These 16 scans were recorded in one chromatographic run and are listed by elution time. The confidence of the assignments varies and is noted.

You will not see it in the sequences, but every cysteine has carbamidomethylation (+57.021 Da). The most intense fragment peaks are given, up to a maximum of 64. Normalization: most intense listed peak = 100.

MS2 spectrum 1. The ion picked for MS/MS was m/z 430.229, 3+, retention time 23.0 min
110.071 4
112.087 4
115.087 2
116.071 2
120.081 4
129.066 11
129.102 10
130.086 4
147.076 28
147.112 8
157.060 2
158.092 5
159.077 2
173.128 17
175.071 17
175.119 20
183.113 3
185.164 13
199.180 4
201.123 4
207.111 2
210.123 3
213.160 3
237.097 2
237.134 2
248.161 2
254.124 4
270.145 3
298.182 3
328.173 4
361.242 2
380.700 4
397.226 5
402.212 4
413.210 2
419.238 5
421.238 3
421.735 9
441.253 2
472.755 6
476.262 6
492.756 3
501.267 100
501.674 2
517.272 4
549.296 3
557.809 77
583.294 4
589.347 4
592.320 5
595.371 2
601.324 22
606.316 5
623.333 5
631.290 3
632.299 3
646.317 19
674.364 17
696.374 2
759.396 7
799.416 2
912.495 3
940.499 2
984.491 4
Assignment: SSLGNRPSAPFR (confidence 0.99)
Modifications: none; From protein: G-protein coupled receptor family C group 5 member B (Gprc5b, Q923Z0); Protein's organism: Mus musculus; Cleavage: one end was not made by the enzyme
Annotation: [(112.087, "imm R-NH3"), (120.081, "imm F"), (147.076, "a_2"), (157.060, "b_2-H2O"), (158.092, "y_1-NH3"), (159.077, "int. SA"), (173.128, "int. SL-CO"), (175.071, "b_2"), (175.119, "y_1"), (183.113, "int. SL-H2O"), (201.123, "int. SL"), (210.123, "y_3++"), (270.145, "b_3-H2O"), (328.173, "int. GNR"), (402.212, "y_3-NH3"), (419.238, "y_3"), (441.253, "int. LGNR"), (472.755, "y_8++"), (492.756, "y_9-NH3++"), (501.267, "y_9++"), (549.296, "y_10-NH3++"), (557.809, "y_10++"), (592.320, "y_11-H2O++"), (601.324, "y_11++"), (674.364, "y_6"), (984.491, "y_9-NH3")]

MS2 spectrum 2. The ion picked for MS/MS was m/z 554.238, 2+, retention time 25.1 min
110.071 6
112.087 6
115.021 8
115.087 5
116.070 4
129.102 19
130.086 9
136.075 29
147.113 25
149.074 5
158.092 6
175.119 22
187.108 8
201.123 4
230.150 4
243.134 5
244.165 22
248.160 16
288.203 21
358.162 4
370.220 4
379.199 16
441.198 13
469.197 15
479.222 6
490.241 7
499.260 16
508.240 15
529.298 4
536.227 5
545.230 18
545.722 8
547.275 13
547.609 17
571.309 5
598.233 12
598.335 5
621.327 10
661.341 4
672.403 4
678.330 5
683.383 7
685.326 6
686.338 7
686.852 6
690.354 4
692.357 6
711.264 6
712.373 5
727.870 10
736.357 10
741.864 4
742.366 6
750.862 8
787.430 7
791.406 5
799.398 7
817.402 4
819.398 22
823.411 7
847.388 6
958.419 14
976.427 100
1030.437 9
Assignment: MQ(-17.03)EDIEMTK (confidence 0.70); another sequence or form (confidence 0.30)
Annotation: [(129.102, "y_1-H2O"), (130.086, "y_1-NH3"), (147.113, "y_1"), (230.150, "y_2-H2O"), (248.160, "y_2"), (358.162, "int. EDI"), (379.199, "y_3"), (508.240, "y_4"), (545.230, "parent-H2O++"), (545.722, "parent-NH3++"), (621.327, "y_5"), (711.264, "b_6-H2O"), (736.357, "y_6"), (847.388, "y_7-H2O"), (958.419, "y_8-H2O"), (976.427, "y_8")]

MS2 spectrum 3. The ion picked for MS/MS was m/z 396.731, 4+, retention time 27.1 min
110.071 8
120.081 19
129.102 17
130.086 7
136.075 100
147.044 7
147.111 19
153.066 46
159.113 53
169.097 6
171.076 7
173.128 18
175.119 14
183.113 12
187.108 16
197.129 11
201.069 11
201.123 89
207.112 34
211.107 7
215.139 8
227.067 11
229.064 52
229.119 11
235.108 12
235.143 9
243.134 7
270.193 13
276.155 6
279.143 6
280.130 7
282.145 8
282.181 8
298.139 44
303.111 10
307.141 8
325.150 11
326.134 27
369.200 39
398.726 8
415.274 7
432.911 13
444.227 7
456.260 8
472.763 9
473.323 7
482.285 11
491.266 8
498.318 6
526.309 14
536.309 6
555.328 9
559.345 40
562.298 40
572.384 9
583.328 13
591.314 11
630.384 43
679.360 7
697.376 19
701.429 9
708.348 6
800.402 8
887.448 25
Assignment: RIQQLNEEVGRLK as its M+1 isotope (confidence 0.85); another sequence or form (confidence 0.15)
Modifications: none; From protein: Nucleoprotein TPR (Tpr, F6ZDS4); Protein's organism: Mus musculus
Annotation: [(129.102, "y_1-H2O"), (130.086, "y_1-NH3"), (147.111, "y_1"), (270.193, "b_2"), (472.763, "y_8++"), (473.323, "y_4"), (498.318, "a_4"), (526.309, "b_4"), (572.384, "y_5"), (701.429, "y_6")]

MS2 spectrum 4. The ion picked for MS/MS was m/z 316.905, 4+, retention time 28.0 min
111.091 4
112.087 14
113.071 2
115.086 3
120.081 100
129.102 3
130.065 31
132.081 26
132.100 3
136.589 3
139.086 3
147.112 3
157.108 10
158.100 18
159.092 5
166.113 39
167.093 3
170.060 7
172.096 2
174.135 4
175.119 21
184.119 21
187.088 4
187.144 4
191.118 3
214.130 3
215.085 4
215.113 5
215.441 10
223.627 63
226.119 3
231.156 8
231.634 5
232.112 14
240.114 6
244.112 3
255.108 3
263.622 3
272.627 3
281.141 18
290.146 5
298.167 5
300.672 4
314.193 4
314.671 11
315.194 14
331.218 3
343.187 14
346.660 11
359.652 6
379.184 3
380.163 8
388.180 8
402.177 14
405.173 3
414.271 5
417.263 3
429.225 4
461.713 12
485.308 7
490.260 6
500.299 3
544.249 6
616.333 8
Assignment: RWFT(-18.01)MDDRR (confidence 0.90)
Modifications: dehydration on T4
Annotation: [(112.087, "imm R-NH3"), (120.081, "imm F"), (157.108, "y_1-H2O"), (159.092, "imm W"), (166.113, "y_2++"), (172.096, "b_2++"), (175.119, "y_1"), (187.088, "int. T(-18.01)M-CO"), (215.085, "int. T(-18.01)M"), (215.113, "y_3-NH3++"), (223.627, "y_3++"), (272.627, "y_4-NH3++"), (281.141, "y_4++"), (314.193, "y_2-NH3"), (315.194, "a_2"), (331.218, "y_2"), (343.187, "b_2"), (346.660, "y_5++"), (388.180, "y_6++"), (429.225, "y_3-NH3"), (461.713, "y_7++"), (490.260, "b_3"), (544.249, "y_4-NH3")]

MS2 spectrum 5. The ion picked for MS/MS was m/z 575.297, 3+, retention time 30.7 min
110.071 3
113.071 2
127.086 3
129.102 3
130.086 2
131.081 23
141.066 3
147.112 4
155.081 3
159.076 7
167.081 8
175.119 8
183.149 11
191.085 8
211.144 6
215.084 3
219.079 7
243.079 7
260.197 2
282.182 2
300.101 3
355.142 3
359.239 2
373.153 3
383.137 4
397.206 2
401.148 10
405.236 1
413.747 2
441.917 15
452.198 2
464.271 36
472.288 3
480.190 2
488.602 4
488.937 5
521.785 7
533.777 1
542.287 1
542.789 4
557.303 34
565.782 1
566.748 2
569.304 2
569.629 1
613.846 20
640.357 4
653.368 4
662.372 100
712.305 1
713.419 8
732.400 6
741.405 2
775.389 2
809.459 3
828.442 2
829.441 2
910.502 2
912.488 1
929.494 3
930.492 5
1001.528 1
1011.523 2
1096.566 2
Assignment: (-18.01)-EMGTPLADTPTRPVTR (confidence 0.70); another sequence or form (confidence 0.30)
Annotation: [(131.081, "int. GT-CO"), (141.066, "int. GT-H2O"), (159.076, "int. GT"), (175.119, "y_1"), (183.149, "int. PL-CO"), (211.144, "int. PL"), (215.084, "a_2"), (243.079, "b_2"), (282.182, "int. PLA"), (300.101, "b_3"), (373.153, "a_4"), (383.137, "b_4-H2O"), (397.206, "int. PLAD"), (401.148, "b_4"), (405.236, "y_7-NH3++"), (413.747, "y_7++"), (464.271, "y_8++"), (472.288, "y_4"), (480.190, "b_5-H2O"), (521.785, "y_9++"), (557.303, "y_10++"), (613.846, "y_11++"), (653.368, "y_12-H2O++"), (662.372, "y_12++"), (732.400, "y_14-H2O++"), (741.405, "y_14++"), (775.389, "b_15++"), (809.459, "y_7-NH3"), (910.502, "y_8-NH3"), (1096.566, "y_10-NH3")]

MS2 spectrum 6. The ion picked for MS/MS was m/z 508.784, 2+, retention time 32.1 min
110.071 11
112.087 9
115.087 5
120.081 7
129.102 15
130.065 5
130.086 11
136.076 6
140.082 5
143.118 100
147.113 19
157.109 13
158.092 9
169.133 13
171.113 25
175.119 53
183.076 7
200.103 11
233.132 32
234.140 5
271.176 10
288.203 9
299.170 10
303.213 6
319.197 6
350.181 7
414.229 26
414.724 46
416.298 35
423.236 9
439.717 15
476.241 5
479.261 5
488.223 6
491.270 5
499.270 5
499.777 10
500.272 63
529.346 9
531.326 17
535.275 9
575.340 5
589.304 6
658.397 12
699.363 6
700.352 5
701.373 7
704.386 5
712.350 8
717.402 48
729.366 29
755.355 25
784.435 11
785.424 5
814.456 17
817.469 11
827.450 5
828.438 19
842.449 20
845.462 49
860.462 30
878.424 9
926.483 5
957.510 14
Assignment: RW(+15.99)EVAALR (confidence 0.75); another sequence or form (confidence 0.25)
Annotation: [(112.087, "imm R-NH3"), (157.109, "y_1-H2O"), (158.092, "y_1-NH3"), (175.119, "y_1"), (271.176, "y_2-NH3"), (288.203, "y_2"), (488.223, "b_3"), (499.777, "parent-H2O++"), (500.272, "parent-NH3++"), (529.346, "y_5"), (701.373, "a_6"), (729.366, "b_6"), (814.456, "a_7"), (842.449, "b_7"), (860.462, "y_7")]

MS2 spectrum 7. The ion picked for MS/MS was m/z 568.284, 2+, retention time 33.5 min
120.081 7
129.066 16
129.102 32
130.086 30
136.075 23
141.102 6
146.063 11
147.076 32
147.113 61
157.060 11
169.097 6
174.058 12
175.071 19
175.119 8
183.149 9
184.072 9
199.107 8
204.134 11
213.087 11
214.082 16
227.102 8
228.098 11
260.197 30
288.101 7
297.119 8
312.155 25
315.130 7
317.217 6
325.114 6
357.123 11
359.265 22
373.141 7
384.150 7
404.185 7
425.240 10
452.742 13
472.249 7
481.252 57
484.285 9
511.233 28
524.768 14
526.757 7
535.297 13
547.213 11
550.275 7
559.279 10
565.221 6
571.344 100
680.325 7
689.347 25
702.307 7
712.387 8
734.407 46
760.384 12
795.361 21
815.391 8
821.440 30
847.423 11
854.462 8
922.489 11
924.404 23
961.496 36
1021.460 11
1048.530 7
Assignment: SSGT(-18.01)SYPDVLK (confidence 0.85); another sequence or form (confidence 0.15)
Modifications: dehydration on T4; From protein: Serine protease 1 (PRSS1, P00760); Protein's organism: Bos taurus
Annotation: [(129.102, "y_1-H2O"), (130.086, "y_1-NH3"), (136.075, "imm Y"), (147.076, "a_2"), (147.113, "y_1"), (157.060, "b_2-H2O"), (175.071, "b_2"), (213.087, "int. PD"), (214.082, "b_3-H2O"), (228.098, "int. SGT(-18.01)"), (260.197, "y_2"), (297.119, "b_4-H2O"), (312.155, "int. PDV"), (315.130, "b_4"), (359.265, "y_3"), (384.150, "b_5-H2O"), (425.240, "int. PDVL"), (452.742, "y_8++"), (472.249, "y_9-H2O++"), (481.252, "y_9++"), (524.768, "y_10++"), (547.213, "b_6-H2O"), (559.279, "parent-H2O++"), (565.221, "b_6"), (571.344, "y_5"), (734.407, "y_6"), (821.440, "y_7"), (961.496, "y_9"), (1048.530, "y_10")]

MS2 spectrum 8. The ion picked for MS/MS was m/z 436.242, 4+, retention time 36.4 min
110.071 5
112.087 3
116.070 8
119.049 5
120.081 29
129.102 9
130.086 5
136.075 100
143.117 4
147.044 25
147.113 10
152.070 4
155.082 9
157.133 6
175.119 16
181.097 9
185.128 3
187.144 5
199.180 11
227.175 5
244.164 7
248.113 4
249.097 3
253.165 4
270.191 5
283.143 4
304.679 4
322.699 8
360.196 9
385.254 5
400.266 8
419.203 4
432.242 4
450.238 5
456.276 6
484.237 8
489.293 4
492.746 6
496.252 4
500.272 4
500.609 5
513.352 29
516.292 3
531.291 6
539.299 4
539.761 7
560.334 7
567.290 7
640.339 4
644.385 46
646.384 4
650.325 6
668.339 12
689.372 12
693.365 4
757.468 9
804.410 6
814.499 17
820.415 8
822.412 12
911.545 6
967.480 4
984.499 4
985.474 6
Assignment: YQ(-17.03)DRLATPGLMIRPK (confidence 0.65); another sequence or form (confidence 0.35)
Annotation: [(112.087, "imm R-NH3"), (129.102, "y_1-H2O"), (130.086, "y_1-NH3"), (136.075, "imm Y"), (147.113, "y_1"), (155.082, "int. PG"), (157.133, "int. LA-CO"), (185.128, "int. LA"), (244.164, "y_2"), (253.165, "y_6+++"), (270.191, "int. RL"), (322.699, "y_5++"), (400.266, "y_3"), (456.276, "y_8++"), (484.237, "b_9-H2O++"), (496.252, "int. Q(-17.03)DRL"), (500.272, "b_13+++"), (500.609, "b_13+++ isotope"), (513.352, "y_4"), (644.385, "y_5"), (757.468, "y_6"), (814.499, "y_7"), (911.545, "y_8"), (967.480, "b_9-H2O"), (985.474, "b_9")]

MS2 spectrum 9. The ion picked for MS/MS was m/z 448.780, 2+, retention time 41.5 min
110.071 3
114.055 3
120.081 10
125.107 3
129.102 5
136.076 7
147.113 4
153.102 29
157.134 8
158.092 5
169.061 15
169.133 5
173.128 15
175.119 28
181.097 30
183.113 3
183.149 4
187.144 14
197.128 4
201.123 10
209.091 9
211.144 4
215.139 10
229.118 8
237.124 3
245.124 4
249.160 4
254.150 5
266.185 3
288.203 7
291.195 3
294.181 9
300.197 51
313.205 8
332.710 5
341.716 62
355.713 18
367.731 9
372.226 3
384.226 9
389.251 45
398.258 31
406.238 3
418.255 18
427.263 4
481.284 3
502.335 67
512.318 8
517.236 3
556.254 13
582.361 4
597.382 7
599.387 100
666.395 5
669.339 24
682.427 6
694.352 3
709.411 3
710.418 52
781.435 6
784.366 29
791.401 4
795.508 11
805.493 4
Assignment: TLT(-18.01)PLTLR (confidence 0.90)
Modifications: dehydration on T3; From protein: Ankyrin-1 (Ank1, Q02357); Protein's organism: Mus musculus
Annotation: [(153.102, "int. T(-18.01)P-CO"), (158.092, "y_1-NH3"), (175.119, "y_1"), (181.097, "int. T(-18.01)P"), (183.149, "int. PL-CO"), (187.144, "a_2"), (197.128, "b_2-H2O"), (211.144, "int. PL"), (215.139, "b_2"), (288.203, "y_2"), (291.195, "y_5-H2O++"), (294.181, "int. LT(-18.01)P"), (300.197, "y_5++"), (332.710, "y_6-H2O++"), (341.716, "y_6++"), (372.226, "y_3-NH3"), (389.251, "y_3"), (398.258, "y_7++"), (502.335, "y_4"), (582.361, "y_5-NH3"), (599.387, "y_5"), (682.427, "y_6"), (795.508, "y_7")]

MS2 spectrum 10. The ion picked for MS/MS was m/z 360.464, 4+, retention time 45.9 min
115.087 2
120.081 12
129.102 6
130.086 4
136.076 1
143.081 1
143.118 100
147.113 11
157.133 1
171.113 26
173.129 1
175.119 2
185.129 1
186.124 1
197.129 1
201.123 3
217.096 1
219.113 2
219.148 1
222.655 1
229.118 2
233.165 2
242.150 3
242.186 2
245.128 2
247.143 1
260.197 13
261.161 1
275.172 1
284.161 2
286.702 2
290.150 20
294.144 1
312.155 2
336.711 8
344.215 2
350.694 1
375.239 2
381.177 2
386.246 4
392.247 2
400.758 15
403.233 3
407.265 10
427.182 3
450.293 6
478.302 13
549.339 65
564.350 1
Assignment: ES(-18.01)IDLVLDRIRK (confidence 0.20); E(-18.01)SIDLVLDRIRK (confidence 0.15); another sequence or form (confidence 0.65)
The site of the modification is ambiguous.
Annotation, taking the likeliest candidate: [(129.102, "y_1-H2O"), (130.086, "y_1-NH3"), (147.113, "y_1"), (284.161, "a_3"), (286.702, "y_4++"), (294.144, "b_3-H2O"), (312.155, "b_3"), (344.215, "y_5++"), (392.247, "y_6-NH3++"), (400.758, "y_6++"), (427.182, "b_4"), (450.293, "y_7++"), (564.350, "y_9++")]

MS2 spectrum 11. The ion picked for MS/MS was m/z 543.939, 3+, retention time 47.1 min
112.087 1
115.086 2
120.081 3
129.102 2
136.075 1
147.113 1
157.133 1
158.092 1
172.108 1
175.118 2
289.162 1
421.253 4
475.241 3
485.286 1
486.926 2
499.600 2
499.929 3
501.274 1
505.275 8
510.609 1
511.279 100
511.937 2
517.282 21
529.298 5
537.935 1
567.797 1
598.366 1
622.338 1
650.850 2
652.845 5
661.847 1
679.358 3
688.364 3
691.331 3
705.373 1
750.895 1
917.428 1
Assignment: no confident match

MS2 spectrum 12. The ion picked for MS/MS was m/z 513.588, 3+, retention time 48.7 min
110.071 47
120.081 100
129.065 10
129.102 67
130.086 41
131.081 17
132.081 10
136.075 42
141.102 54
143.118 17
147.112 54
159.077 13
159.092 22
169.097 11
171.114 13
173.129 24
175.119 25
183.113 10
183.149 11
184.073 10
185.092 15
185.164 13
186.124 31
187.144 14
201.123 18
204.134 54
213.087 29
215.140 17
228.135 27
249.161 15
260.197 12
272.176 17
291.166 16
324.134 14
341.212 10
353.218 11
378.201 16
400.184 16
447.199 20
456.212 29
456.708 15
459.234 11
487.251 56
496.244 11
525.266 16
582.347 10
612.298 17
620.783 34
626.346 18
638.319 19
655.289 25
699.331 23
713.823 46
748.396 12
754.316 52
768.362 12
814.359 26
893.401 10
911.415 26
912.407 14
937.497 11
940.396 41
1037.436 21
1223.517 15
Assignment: INVADLPDSSFSSGK as its M+2 isotope (confidence 0.90)
Modifications: none
Annotation: [(120.081, "imm F"), (129.102, "y_1-H2O"), (130.086, "y_1-NH3"), (147.112, "y_1"), (186.124, "y_2-H2O"), (204.134, "y_2"), (228.135, "b_2"), (291.166, "y_3"), (378.201, "y_4"), (400.184, "int. NVAD"), (447.199, "y_9-H2O++"), (456.212, "y_9++"), (496.244, "b_5-NH3"), (525.266, "y_5"), (612.298, "y_6"), (626.346, "b_6"), (699.331, "y_7"), (814.359, "y_8"), (893.401, "y_9-H2O"), (911.415, "y_9")]

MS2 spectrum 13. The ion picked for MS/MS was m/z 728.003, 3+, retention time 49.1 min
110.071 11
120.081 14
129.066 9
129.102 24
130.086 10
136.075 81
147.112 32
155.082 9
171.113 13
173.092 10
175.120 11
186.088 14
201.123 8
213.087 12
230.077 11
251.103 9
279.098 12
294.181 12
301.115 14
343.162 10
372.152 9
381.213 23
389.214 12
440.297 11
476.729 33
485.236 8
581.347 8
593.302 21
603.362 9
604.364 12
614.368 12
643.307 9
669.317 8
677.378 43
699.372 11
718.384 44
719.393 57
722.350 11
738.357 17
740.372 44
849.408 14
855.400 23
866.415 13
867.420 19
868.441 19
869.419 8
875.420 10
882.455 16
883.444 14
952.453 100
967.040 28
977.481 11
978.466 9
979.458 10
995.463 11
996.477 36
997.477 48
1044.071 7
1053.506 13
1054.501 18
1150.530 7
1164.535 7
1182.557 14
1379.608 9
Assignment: IGGDAATTVNNN(+0.98)TPDFGFGGQK (confidence 0.30); IGGDAATTVN(+0.98)NNTPDFGFGGQK (confidence 0.30); IGGDAATTVNN(+0.98)NTPDFGFGGQK (confidence 0.25)
The site of the modification is ambiguous.
From protein: Far upstream element-binding protein 2 (Khsrp, Q3U0V1); Protein's organism: Mus musculus
Annotation, taking the likeliest candidate: [(120.081, "imm F"), (129.102, "y_1-H2O"), (130.086, "y_1-NH3"), (147.112, "y_1"), (171.113, "b_2"), (230.077, "int. GGD"), (301.115, "int. GGDA"), (343.162, "b_4"), (389.214, "y_4"), (476.729, "y_9++"), (485.236, "b_6"), (593.302, "y_6"), (669.317, "b_8-H2O"), (740.372, "y_7"), (855.400, "y_8"), (952.453, "y_9"), (996.477, "b_11-H2O"), (1053.506, "y_10")]

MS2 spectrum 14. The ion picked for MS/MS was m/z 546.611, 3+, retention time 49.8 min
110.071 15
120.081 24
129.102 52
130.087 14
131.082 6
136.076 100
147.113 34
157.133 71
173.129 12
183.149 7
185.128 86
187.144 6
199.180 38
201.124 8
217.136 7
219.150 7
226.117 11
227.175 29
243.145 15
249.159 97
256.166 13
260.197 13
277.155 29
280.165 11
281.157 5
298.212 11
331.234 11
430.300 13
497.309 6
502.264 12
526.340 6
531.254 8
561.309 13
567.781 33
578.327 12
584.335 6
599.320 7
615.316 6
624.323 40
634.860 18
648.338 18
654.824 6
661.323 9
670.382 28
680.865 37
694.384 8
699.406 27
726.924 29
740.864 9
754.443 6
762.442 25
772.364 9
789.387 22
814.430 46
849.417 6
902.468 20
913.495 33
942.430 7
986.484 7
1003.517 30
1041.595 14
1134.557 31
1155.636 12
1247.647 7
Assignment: VTNGAFTGEISPGM(+15.99)IK (confidence 0.80); another sequence or form (confidence 0.20)
Annotation: [(120.081, "imm F"), (129.102, "y_1-H2O"), (130.087, "y_1-NH3"), (147.113, "y_1"), (173.129, "a_2"), (201.124, "b_2"), (249.159, "y_5-CH4SO++"), (260.197, "y_2"), (281.157, "y_5++"), (497.309, "y_5-CH4SO"), (561.309, "y_5"), (648.338, "y_6")]

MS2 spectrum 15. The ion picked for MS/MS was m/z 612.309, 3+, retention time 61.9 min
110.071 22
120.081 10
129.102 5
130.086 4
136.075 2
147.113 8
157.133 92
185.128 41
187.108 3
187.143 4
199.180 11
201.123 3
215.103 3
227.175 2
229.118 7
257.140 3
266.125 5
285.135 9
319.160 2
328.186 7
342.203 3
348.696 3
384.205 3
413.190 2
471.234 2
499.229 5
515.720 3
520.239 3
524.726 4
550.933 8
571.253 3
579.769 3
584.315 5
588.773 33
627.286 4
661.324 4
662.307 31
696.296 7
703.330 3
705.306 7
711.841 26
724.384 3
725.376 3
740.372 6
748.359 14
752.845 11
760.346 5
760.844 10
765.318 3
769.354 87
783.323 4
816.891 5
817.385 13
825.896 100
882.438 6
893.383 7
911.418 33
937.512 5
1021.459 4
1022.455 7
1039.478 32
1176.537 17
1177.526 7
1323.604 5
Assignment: ALIDVFHQYSGREGDK (confidence 0.99)
Modifications: none; Cleavage: one end was not made by the enzyme
Annotation: [(110.071, "imm H"), (120.081, "imm F"), (129.102, "y_1-H2O"), (130.086, "y_1-NH3"), (136.075, "imm Y"), (147.113, "y_1"), (157.133, "a_2"), (185.128, "b_2"), (187.108, "int. DV-CO"), (199.180, "int. LI-CO"), (201.123, "int. ID-CO"), (215.103, "int. DV"), (227.175, "int. LI"), (229.118, "int. ID"), (257.140, "int. FH-CO"), (266.125, "int. HQ"), (285.135, "int. FH"), (319.160, "y_3"), (328.186, "int. IDV"), (342.203, "int. LID"), (384.205, "int. VFH"), (413.190, "int. FHQ"), (499.229, "int. DVFH"), (520.239, "y_9++"), (550.933, "y_14+++"), (579.769, "y_10-H2O++"), (588.773, "y_10++"), (661.324, "y_6"), (662.307, "y_11++"), (703.330, "y_12-NH3++"), (711.841, "y_12++"), (748.359, "y_7"), (760.346, "y_13-H2O++"), (760.844, "y_13-NH3++"), (769.354, "y_13++"), (816.891, "y_14-H2O++"), (817.385, "y_14-NH3++"), (825.896, "y_14++"), (882.438, "y_15++"), (911.418, "y_8"), (1021.459, "y_9-H2O"), (1022.455, "y_9-NH3"), (1039.478, "y_9"), (1176.537, "y_10"), (1323.604, "y_11")]

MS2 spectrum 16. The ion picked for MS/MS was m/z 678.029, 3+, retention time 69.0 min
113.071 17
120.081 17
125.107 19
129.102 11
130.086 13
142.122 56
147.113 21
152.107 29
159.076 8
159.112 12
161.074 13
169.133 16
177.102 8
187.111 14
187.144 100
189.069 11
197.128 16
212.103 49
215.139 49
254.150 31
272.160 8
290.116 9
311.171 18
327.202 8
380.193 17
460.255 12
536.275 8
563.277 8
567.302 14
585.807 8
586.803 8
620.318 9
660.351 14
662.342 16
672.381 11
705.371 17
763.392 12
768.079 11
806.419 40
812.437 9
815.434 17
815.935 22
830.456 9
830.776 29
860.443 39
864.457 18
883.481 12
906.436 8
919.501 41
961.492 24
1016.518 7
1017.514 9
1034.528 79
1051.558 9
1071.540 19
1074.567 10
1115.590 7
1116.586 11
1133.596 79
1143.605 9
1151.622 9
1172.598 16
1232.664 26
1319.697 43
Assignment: M(+15.99)VHILTSVVGSKCEVQVK as its M+2 isotope (confidence 0.55); MVH(+15.99)ILTSVVGSKCEVQVK as its M+2 isotope (confidence 0.25); another sequence or form (confidence 0.20)
The site of the modification is ambiguous.
Annotation, taking the likeliest candidate: [(129.102, "y_1-H2O"), (130.086, "y_1-NH3"), (147.113, "y_1"), (327.202, "int. VQV"), (567.302, "y_10++"), (660.351, "y_12++"), (883.481, "y_16-H2O++"), (1016.518, "y_9-H2O"), (1017.514, "y_9-H2O isotope"), (1034.528, "y_9"), (1115.590, "y_10-H2O"), (1116.586, "y_10-H2O isotope"), (1133.596, "y_10"), (1232.664, "y_11"), (1319.697, "y_12")]

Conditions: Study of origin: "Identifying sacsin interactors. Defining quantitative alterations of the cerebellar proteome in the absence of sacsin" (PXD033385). Species listed for the study: Homo sapiens and Mus musculus. Mouse cerebellum lysed in 8 M urea, in-solution trypsin digestion, label-free nLC-ESI-MS/MS on Orbitrap Exploris 480; sacsin immunoprecipitation eluates from differentiated SH-SY5Y cells analysed on Q Exactive HF. Protein digestion was performed with trypsin. Fragmentation = HCD.